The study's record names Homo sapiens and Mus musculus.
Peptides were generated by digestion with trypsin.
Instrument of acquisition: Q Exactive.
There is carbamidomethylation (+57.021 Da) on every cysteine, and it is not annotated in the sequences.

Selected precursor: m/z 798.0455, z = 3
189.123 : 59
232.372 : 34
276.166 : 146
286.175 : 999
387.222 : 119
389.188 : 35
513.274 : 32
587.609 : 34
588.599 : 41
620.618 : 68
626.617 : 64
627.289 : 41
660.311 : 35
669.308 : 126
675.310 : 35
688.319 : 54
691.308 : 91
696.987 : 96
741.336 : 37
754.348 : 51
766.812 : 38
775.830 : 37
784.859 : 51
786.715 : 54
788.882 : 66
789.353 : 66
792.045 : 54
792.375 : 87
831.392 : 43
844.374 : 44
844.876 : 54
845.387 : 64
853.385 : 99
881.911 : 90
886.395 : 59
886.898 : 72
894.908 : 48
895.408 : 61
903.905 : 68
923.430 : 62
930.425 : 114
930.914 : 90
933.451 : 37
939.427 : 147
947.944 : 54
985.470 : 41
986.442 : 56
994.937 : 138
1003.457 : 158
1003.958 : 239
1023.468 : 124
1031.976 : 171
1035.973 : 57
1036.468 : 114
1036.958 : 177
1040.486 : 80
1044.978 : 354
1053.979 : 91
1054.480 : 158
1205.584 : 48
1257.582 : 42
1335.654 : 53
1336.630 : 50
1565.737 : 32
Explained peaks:
189.123,y2+ +GI
286.175,y3+ +P
387.222,y4+ +T
1336.630,y13+
513.274,b4+
985.470,b8+
1257.582,b11+ +ASN
741.336,b13++ +HS
784.859,b14++ +S
853.385,b15++ +H
903.905,b16++ +T
939.427,b17++ +A
1003.457,b18++ +Q
1053.979,b19++ +T
844.374,b15-H2O++
844.876,b15-NH3++
894.908,b16-H2O++
930.425,b17-H2O++
930.914,b17-NH3++
994.937,b18-NH3++
1044.978,b19-H2O++
792.045,precursor-H2O+++
792.375,precursor-NH3+++
895.408,b16-H2O++ 13C
1003.958,b18++ 13C
1054.480,b19++ 13C
Peptide candidates:
- QDLRQSQEASNHSSHTAQTPGI (confidence 99%)
Mods: none | Elemental formula: C96H154N34O38 | Error: -0.7 ppm | Intensity explained: 57% | Bond coverage: 12 of 21 | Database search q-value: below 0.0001 | Protein match: Large ribosomal subunit protein bL17m (MRPL17, Q9NRX2) | Protein's organism: Homo sapiens | Observed mass: 2391.115 Da